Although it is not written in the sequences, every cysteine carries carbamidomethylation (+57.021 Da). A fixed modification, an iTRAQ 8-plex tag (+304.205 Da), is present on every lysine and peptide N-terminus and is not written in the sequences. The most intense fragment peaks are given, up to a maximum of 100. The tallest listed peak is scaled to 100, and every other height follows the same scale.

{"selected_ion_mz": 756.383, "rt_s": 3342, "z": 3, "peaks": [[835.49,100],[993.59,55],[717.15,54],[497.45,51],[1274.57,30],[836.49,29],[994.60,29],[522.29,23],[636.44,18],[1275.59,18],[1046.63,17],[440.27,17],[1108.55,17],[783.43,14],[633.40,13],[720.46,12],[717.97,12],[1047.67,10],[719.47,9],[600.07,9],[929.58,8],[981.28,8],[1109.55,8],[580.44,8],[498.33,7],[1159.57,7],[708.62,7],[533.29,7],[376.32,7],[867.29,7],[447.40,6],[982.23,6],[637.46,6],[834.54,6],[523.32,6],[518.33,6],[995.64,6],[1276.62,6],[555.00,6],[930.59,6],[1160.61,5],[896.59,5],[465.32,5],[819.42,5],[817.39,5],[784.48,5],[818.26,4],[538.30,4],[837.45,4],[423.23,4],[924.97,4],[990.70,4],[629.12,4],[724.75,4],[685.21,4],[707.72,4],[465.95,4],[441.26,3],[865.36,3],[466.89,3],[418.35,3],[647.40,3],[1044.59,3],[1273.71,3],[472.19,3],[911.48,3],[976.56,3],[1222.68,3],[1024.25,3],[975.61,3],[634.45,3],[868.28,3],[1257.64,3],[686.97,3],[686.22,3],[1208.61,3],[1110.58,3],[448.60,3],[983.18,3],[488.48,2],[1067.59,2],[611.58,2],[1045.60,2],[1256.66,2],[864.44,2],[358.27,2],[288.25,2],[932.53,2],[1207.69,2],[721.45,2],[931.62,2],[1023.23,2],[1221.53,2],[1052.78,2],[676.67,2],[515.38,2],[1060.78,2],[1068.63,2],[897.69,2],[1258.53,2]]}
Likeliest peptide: AAADSDPNLDPLM[Oxidation]NPHIR - firm, 99%
Molecular formula: C89[13C]7H155N28[15N]O32S
Calculated mass: 2266.1319 Da
Explained intensity: 67%
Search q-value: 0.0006
Protein match: Zinc finger protein-like 1 (Zfpl1, A6HZD4)
Order not shown by the fragments: P15-H16, I17-R18
What each peak is:
288.25,y2
376.32,b1
447.40,b2
497.45,y8++
518.33,b3
522.29,y4
523.32,y4 isotope
633.40,b4
634.45,b4 isotope
636.44,y5
637.46,y5 isotope
717.15,y12++
720.46,b5
721.45,b5 isotope
783.43,y6
784.48,y6 isotope
835.49,b6
836.49,b6 isotope
896.59,y7
897.69,y7 isotope
932.53,b7
975.61,y8-H2O
976.56,y8-NH3
993.59,y8
994.60,y8 isotope
1046.63,b8
1047.67,b8 isotope
1108.55,y9
1109.55,y9 isotope
1159.57,b9
1160.61,b9 isotope
1256.66,b10-H2O
1274.57,b10
1275.59,b10 isotope

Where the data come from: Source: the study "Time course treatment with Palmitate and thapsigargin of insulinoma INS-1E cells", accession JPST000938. Derived from Rattus rattus. The protease here was trypsin. Precursors were fragmented using CID; instrument: LTQ Orbitrap Velos. The fragment scans are low resolution (about ±0.5 m/z).